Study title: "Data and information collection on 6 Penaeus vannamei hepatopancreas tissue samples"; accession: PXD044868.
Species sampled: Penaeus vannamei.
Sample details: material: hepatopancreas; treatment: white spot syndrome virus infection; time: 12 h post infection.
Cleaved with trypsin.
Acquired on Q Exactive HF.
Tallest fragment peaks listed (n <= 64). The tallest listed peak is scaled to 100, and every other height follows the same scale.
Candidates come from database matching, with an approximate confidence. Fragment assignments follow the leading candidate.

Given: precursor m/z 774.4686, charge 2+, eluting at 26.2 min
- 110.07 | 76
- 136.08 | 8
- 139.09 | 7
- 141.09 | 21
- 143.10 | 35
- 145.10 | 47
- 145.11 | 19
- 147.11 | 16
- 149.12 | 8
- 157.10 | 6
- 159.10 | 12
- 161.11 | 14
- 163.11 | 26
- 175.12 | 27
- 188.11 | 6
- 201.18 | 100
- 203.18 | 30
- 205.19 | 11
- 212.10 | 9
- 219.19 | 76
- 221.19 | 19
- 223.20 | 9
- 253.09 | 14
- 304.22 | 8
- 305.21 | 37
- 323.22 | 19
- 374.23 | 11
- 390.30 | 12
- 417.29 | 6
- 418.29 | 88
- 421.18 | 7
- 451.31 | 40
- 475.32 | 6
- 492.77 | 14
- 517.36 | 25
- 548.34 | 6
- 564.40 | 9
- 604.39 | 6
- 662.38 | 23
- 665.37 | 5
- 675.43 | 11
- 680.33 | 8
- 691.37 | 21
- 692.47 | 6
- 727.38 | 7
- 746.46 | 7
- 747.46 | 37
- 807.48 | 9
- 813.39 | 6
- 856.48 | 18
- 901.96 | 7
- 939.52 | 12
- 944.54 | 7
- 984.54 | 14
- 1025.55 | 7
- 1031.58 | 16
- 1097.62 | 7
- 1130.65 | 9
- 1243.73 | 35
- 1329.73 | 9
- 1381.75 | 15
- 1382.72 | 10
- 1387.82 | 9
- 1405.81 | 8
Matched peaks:
451.31 y1 +K[iTRAQ8plex]
564.40 y2 +I
692.47 y3 +Q
807.48 y4 +D
944.54 y5 +H
1031.58 y6 +S
1130.65 y7 +V
418.29 b1 +[iTRAQ8plex]-L
517.36 b2 +V
604.39 b3 +S
856.48 b5 +HD
984.54 b6 +Q
492.77 b6^2+
1097.62 b7 +I
675.43 y3-17
390.30 a1
110.07 Imm-H
305.21 intact tag
Peptide: [iTRAQ8plex]-LVSHDQIK[iTRAQ8plex]
ID confidence: 0.99
Mods: an iTRAQ 8-plex tag on the N-terminus and an iTRAQ 8-plex tag on K8
Elemental formula: C55[13C]14H118N18[15N]2O19
Monoisotopic mass: 1546.9293 Da
Precursor error: -4.3 ppm
Intensity explained: 33%
Bonds covered: 7 of 7
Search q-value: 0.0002
From protein: Putative rho guanine nucleotide exchange factor 12 isoform X3 (C7M84_003737, A0A423TMD5)
Protein positions: 321-328
Protein's organism: Penaeus vannamei
Measured neutral mass: 1546.923 Da
Residues the ladder does not order: none